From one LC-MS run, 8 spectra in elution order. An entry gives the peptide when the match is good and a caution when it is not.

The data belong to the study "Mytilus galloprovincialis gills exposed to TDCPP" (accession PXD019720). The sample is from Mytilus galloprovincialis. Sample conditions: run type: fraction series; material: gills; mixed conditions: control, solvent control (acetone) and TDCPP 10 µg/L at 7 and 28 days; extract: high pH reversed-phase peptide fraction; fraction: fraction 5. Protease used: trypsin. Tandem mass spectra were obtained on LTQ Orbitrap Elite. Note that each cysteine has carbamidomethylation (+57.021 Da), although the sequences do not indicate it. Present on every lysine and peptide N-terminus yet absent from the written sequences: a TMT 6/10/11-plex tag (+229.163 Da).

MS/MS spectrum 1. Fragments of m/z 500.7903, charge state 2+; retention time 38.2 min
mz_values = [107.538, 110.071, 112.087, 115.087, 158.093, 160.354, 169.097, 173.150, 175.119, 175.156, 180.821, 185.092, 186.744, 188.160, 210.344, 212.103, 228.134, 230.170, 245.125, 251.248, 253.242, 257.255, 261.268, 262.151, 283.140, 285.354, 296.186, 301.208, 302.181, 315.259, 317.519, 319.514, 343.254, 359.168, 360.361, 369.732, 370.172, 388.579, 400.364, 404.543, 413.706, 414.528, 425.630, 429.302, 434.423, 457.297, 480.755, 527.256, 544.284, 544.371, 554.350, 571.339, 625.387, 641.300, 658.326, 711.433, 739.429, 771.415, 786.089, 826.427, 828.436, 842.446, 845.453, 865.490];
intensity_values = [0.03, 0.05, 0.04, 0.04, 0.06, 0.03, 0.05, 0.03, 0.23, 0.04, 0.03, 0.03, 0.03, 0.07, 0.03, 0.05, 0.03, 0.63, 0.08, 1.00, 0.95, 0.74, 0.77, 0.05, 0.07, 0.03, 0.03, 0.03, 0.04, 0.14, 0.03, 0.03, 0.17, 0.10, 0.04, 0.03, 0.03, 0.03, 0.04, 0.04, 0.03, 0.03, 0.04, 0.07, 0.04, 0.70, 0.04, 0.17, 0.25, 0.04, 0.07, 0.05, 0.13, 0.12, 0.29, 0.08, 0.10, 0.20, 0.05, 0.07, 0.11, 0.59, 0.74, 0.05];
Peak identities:
| m/z | ion |
|---|---|
| 175.119 | y1 +R |
| 262.151 | y2 +S |
| 544.284 | y5 +PAN |
| 658.326 | y6 +N |
| 343.254 | b1 +L |
| 457.297 | b2 +N |
| 554.350 | b3 +P |
| 625.387 | b4 +A |
| 739.429 | b5 +N |
| 158.093 | y1-NH3 |
| 245.125 | y2-NH3 |
| 359.168 | y3-NH3 |
| 527.256 | y5-NH3 |
| 641.300 | y6-NH3 |
| 315.259 | a1 |
| 429.302 | a2 |
| 711.433 | a5 |
| 283.140 | int NPA |
| 370.172 | int PANS |
| 112.087 | R-NH3 immonium |
| 230.170 | whole tag |
Matches:
1. LNPANSR	fairly high, 85%
Calculated mass: 999.5664 Da | Error: -0.4 ppm | Precursor neutral mass: 999.566 Da

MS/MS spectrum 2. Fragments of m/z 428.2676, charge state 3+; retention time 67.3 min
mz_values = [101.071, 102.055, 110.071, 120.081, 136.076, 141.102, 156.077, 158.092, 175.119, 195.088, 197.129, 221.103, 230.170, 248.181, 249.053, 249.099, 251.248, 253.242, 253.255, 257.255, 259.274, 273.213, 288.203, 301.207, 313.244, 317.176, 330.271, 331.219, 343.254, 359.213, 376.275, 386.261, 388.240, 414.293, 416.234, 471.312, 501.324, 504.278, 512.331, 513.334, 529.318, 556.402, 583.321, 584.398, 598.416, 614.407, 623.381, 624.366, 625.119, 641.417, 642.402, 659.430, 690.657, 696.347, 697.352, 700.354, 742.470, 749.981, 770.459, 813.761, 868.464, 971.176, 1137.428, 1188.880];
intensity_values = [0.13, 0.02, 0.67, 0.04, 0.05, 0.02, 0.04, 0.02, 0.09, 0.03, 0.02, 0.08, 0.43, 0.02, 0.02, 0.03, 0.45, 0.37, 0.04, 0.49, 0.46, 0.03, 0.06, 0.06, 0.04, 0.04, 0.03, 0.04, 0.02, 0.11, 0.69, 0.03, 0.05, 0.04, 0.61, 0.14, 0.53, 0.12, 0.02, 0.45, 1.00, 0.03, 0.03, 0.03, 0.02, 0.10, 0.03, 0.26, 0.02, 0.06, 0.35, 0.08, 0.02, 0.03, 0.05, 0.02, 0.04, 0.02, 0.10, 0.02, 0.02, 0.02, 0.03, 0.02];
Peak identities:
| m/z | ion |
|---|---|
| 376.275 | y1 +K |
| 513.334 | y2 +H |
| 359.213 | b1 +E |
| 416.234 | b2 +G |
| 529.318 | b3 +L |
| 642.402 | b4 +L |
| 770.459 | b5 +Q |
| 623.381 | y3-H2O |
| 624.366 | y3-NH3 |
| 331.219 | a1 |
| 388.240 | a2 |
| 501.324 | a3 |
| 614.407 | a4 |
| 742.470 | a5 |
| 101.071 | Q immonium |
| 102.055 | E immonium |
| 110.071 | H immonium |
| 230.170 | whole tag |
Matches:
1. EGLLQHK	fairly high, 85%
Calculated mass: 1281.7811 Da | Error: -0.1 ppm | Precursor neutral mass: 1281.781 Da

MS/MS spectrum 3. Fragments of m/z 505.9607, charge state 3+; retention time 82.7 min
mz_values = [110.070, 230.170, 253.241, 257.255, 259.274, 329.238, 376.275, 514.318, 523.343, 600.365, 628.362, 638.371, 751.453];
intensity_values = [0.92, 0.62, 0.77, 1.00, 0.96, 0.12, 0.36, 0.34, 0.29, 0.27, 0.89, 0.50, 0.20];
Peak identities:
| m/z | ion |
|---|---|
| 376.275 | y1 +K |
| 523.343 | y2 +F |
| 638.371 | y3 +D |
| 751.453 | y4 +I |
| 329.238 | b1 +V |
| 514.318 | b3 +AN |
| 628.362 | b4 +N |
| 600.365 | a4 |
| 110.070 | H immonium |
| 230.170 | whole tag |
Matches:
1. VANNHIDFK	high, 99%
Calculated mass: 1514.8611 Da | Error: -0.6 ppm | Precursor neutral mass: 1514.860 Da

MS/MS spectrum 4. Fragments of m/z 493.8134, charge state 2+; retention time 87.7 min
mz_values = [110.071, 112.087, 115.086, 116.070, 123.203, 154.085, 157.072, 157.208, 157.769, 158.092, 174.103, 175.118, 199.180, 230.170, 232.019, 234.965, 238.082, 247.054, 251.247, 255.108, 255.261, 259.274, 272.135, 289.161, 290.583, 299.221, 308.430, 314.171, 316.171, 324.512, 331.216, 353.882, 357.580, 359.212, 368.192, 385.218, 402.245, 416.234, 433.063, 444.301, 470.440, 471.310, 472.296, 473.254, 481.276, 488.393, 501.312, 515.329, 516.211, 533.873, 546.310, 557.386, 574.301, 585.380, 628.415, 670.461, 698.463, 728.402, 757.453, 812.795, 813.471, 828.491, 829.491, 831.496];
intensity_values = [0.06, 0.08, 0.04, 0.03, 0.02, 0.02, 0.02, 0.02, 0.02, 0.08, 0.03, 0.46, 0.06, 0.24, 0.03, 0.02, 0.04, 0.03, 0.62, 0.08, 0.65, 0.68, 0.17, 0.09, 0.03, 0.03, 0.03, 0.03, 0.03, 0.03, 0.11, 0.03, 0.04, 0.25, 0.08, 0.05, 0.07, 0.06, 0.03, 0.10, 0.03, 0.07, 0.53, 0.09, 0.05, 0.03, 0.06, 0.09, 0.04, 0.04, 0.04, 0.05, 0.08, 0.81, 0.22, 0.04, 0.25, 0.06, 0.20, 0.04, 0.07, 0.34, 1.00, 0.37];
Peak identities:
| m/z | ion |
|---|---|
| 175.118 | y1 +R |
| 289.161 | y3 +GG |
| 402.245 | y4 +L |
| 515.329 | y5 +L |
| 628.415 | y6 +L |
| 359.212 | b1 +E |
| 472.296 | b2 +L |
| 585.380 | b3 +L |
| 698.463 | b4 +L |
| 158.092 | y1-NH3 |
| 272.135 | y3-NH3 |
| 385.218 | y4-NH3 |
| 331.216 | a1 |
| 444.301 | a2 |
| 557.386 | a3 |
| 112.087 | R-NH3 immonium |
| 230.170 | whole tag |
Matches:
1. ELLLGGR	low, 55%
Precursor neutral mass: 985.612 Da

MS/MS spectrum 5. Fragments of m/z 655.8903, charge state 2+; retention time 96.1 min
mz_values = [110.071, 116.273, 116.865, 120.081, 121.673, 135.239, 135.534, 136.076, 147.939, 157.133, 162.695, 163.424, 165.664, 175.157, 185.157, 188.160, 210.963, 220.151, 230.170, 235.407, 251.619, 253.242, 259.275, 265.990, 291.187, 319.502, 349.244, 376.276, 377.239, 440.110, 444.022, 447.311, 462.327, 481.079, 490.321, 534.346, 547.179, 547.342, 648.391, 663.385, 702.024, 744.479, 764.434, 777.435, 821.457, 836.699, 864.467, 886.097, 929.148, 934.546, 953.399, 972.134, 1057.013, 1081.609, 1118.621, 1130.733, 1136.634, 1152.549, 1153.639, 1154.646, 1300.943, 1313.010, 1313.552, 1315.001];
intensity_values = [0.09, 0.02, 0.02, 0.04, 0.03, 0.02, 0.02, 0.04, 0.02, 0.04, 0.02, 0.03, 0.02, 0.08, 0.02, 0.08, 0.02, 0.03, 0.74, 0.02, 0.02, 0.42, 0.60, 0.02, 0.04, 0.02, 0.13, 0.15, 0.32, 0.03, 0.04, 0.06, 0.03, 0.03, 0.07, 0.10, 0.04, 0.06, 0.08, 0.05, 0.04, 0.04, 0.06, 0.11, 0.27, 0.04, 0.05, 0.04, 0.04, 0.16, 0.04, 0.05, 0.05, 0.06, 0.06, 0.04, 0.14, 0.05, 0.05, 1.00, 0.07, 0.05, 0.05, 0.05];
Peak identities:
| m/z | ion |
|---|---|
| 376.276 | y1 +K |
| 934.546 | y6 |
| 377.239 | b1 +F |
| 490.321 | b2 +I |
| 821.457 | b5 +TTE |
| 349.244 | a1 |
| 462.327 | a2 |
| 120.081 | F immonium |
| 230.170 | whole tag |
Matches:
1. FITTENK	very low, 35%
Precursor neutral mass: 1309.766 Da

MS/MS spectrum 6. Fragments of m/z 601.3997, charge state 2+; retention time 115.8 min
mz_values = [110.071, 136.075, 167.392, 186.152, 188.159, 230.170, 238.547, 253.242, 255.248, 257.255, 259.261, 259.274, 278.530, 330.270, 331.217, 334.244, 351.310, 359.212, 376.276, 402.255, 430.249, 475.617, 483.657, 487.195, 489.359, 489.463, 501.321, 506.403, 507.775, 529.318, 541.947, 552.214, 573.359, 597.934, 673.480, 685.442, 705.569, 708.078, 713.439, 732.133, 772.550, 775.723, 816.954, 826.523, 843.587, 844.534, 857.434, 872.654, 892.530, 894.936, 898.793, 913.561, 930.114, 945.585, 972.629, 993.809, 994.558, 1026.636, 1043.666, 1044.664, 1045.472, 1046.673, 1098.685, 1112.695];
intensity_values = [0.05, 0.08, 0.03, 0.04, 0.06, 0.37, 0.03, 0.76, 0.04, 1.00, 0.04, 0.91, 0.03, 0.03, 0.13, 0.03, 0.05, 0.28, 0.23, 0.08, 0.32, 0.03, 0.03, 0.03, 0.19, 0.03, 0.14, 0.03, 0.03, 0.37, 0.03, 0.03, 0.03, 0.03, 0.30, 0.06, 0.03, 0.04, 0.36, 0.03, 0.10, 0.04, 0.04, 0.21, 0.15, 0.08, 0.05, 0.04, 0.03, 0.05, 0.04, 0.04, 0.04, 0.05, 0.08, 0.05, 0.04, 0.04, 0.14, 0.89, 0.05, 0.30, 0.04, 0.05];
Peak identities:
| m/z | ion |
|---|---|
| 376.276 | y1 +K |
| 489.359 | y2 +L |
| 673.480 | y4 +AL |
| 772.550 | y5 +V |
| 843.587 | y6 +A |
| 359.212 | b1 +E |
| 430.249 | b2 +A |
| 529.318 | b3 +V |
| 713.439 | b5 +AL |
| 826.523 | b6 +L |
| 331.217 | a1 |
| 402.255 | a2 |
| 501.321 | a3 |
| 685.442 | a5 |
| 230.170 | whole tag |
Matches:
1. EAVALLK	very low, 35%
Precursor neutral mass: 1200.785 Da

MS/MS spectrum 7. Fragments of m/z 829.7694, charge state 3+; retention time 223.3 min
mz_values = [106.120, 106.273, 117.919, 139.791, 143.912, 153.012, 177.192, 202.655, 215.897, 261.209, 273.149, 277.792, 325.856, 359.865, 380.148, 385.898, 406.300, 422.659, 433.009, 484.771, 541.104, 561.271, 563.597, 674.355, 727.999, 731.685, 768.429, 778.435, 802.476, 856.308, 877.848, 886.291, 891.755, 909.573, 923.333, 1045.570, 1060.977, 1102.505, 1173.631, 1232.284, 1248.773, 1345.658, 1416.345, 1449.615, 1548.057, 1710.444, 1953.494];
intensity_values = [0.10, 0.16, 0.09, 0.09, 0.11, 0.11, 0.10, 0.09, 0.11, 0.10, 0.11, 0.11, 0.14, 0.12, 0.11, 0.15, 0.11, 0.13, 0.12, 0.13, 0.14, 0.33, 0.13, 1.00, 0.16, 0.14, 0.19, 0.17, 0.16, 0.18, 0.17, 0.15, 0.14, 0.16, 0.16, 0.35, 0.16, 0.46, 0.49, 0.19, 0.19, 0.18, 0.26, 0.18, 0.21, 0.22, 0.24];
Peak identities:
| m/z | ion |
|---|---|
| 802.476 | y7 |
| 1045.570 | y9 +GW |
| 1173.631 | y10 +Q |
| 561.271 | b3 +DTD |
| 674.355 | b4 +L |
| 1102.505 | b8 |
Matches:
1. DTDLPSDELVQGWTNIVLSR	fairly high, 90%
Calculated mass: 2486.2856 Da | Error: +0.3 ppm | Precursor neutral mass: 2486.286 Da

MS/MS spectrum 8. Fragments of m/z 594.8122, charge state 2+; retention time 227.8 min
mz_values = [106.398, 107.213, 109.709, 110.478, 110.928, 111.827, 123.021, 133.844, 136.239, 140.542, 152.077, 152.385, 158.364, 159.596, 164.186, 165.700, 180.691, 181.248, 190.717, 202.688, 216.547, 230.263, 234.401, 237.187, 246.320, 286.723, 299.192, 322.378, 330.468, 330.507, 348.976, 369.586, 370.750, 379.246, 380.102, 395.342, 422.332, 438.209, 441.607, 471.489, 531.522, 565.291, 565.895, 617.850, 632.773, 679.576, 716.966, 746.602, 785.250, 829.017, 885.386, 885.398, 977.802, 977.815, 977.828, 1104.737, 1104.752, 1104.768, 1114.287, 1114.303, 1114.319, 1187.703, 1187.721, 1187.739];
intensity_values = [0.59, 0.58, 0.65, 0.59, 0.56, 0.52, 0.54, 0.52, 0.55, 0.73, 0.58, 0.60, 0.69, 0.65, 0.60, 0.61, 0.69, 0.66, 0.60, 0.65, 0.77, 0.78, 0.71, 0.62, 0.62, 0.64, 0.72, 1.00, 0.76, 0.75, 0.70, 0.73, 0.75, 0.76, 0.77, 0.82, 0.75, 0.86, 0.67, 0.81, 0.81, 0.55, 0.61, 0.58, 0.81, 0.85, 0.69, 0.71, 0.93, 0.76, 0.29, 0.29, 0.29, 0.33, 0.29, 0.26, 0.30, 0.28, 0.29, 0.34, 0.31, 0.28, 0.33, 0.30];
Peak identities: nothing assigned
Matches: no peptide assigned
Precursor neutral mass: 1187.610 Da